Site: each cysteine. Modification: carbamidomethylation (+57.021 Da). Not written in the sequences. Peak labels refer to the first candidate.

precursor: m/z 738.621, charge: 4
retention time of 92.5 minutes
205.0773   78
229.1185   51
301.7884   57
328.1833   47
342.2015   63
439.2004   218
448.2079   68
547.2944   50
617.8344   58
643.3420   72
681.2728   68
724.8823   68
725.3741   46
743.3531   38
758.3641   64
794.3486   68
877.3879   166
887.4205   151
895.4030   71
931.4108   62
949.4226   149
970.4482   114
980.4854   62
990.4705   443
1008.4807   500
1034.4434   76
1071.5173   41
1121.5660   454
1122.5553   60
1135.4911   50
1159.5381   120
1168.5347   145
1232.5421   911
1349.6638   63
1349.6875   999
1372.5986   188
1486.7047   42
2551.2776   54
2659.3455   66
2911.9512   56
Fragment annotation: 229.1185 int(LD), 328.1833 int(LDV), 342.2015 int(ILD), 439.2004 b(7)-H2O++, 448.2079 b(7)++, 617.8344 b(10)++, 643.3420 y(5)+, 681.2728 b(5)+, 724.8823 b(12)++, 743.3531 y(13)-H2O++, 758.3641 y(6)+, 794.3486 b(6)+, 877.3879 b(7)-H2O+, 887.4205 y(7)+, 895.4030 b(7)+, 970.4482 y(8)-CH4SO+, 980.4854 a(8)+, 990.4705 b(8)-H2O+, 1008.4807 b(8)+, 1034.4434 y(8)+, 1121.5660 b(9)+, 1135.4911 y(9)+, 1232.5421 y(10)+, 1349.6875 b(11)+, 1372.5986 y(12)-H2O+, 1486.7047 y(13)-NH3+
Candidates:
1. DYHHQLTLILDVLGTPTM[Oxidation]EDYYGIK: 99%
Molecular formula: C134H203N31O42S
Calculated mass: 2950.4423 Da
Matched intensity: 83%
Bonds covered: 14 of 24
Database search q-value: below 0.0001
Observed mass: 2950.455 Da
Order taken from the database: D1-Q5, L13-T15, Y21-K25

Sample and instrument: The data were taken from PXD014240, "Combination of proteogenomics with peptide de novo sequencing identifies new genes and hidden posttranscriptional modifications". The sample is from Sordaria macrospora. Sample details: strain: R19027 (wild type); genotype: wild type; genome: PRJNA391581; material: mycelium; time: 7 days; medium: BMM liquid medium; method: trypsin digestion, pH 8. Proteolysis: trypsin.